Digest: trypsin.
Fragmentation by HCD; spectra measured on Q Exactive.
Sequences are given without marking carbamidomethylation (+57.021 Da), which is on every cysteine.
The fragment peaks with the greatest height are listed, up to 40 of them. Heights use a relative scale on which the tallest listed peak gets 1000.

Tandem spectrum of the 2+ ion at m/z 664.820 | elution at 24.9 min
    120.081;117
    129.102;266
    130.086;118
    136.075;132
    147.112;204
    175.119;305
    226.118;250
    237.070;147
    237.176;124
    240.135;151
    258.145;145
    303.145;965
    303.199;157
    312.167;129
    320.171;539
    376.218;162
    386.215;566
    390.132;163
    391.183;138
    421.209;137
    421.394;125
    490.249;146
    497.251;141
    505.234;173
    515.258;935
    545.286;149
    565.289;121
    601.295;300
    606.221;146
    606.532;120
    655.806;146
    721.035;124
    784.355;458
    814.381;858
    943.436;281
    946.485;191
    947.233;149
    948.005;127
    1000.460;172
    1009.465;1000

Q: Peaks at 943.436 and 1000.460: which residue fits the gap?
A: Delta = 57.024; match: glycine (G) (residue mass 57.021).

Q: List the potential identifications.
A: {"YRPQPGDEGPGR": "very strong"}

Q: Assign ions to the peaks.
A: y1 = 175.119; y4 = 386.215; y5 = 515.258; y8 = 784.355; y10 = 1009.465; y10^2 = 505.234; b2 = 320.171; b4 = 545.286; b7 = 814.381; b8 = 943.436; b9 = 1000.460; y3-NH3 = 312.167; y5-H2O = 497.251; b2-NH3 = 303.145; precursor-H2O^2 = 655.806; int PQ = 226.118; imm Y = 136.075

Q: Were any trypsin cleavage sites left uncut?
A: There are none.